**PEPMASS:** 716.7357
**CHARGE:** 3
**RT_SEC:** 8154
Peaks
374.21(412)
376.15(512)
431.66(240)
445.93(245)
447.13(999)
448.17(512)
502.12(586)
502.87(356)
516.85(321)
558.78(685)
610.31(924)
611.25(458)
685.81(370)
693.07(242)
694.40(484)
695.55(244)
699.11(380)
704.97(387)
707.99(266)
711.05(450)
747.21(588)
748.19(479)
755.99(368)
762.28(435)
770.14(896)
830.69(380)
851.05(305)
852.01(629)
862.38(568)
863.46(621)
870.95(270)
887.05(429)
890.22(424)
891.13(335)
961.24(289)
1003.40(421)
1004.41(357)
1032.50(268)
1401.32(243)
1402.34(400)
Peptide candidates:
* (+229.16)-QAFADQLIAVDHYAK(+229.16), probability 99%
Share of listed intensity explained: 57%
Cleavages seen: 10 of 14
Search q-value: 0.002
Precursor neutral mass: 2147.185 Da
Cleavage: one end was not made by the enzyme
Residues the ladder does not order: Q1-D5
What each peak is: 376.15 [y1 +K(+229.16)], 447.13 [y2 +A], 610.31 [y3 +Y], 747.21 [y4 +H], 374.21 [y4²⁺], 862.38 [y5 +D], 431.66 [y5²⁺], 961.24 [y6 +V], 1032.50 [y7 +A], 516.85 [y7²⁺], 694.40 [y10²⁺ +QLI], 762.28 [b5], 890.22 [b6 +Q], 445.93 [b6²⁺], 1003.40 [b7 +L], 502.12 [b7²⁺], 558.78 [b8²⁺ +I], 770.14 [b12²⁺], 887.05 [b14²⁺ +YA], 611.25 [y3 isotope]

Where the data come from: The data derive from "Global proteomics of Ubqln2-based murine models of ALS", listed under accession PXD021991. The study's record names Homo sapiens and Mus musculus. Recorded for this sample: material: hippocampus; tmt channels: Ubqln2 knockout and wild type littermates mixed; method: TMT10-plex SPS-MS3, Orbitrap Fusion; fraction: 10. The peptides come from proteins digested with trypsin. Method used for fragmentation: CID. The fragment scans are low resolution (about ±0.5 m/z).